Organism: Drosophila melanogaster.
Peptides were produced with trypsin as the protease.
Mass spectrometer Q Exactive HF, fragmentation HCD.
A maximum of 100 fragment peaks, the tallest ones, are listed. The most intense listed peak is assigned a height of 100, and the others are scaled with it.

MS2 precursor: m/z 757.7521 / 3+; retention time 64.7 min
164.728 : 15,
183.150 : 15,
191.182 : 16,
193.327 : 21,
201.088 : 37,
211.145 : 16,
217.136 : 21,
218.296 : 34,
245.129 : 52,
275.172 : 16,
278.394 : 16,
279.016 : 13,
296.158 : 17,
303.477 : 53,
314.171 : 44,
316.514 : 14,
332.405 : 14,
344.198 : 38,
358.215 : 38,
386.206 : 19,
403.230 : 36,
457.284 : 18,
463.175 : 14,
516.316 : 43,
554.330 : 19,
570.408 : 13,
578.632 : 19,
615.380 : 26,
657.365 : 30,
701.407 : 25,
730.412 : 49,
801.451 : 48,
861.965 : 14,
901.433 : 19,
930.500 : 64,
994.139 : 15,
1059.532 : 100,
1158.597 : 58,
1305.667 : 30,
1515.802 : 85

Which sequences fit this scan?
1) EAIVPFVPIFVEEADVIQGAK, probability 90%

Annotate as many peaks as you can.
275.172 = y3 | 403.230 = y4 | 516.316 = y5 | 615.380 = y6 | 730.412 = y7 | 801.451 = y8 | 930.500 = y9 | 1059.532 = y10 | 1158.597 = y11 | 1305.667 = y12 | 1515.802 = y14 | 201.088 = b2 | 314.171 = b3 | 657.365 = b6 | 386.206 = y4-NH3 | 296.158 = b3-H2O | 183.150 = internal PI-CO | 211.145 = internal PI | 217.136 = internal PF-CO | 245.129 = internal PF | 344.198 = internal VPF | 358.215 = internal PIF | 457.284 = internal IVPF | 701.407 = internal PFVPIF

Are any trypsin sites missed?
No missed cleavages.

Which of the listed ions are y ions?
y3, y4, y5, y6, y7, y8, y9, y10, y11, y12 and y14.

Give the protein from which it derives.
Ethanolamine kinase (eas, P54352), residues 91 to 111.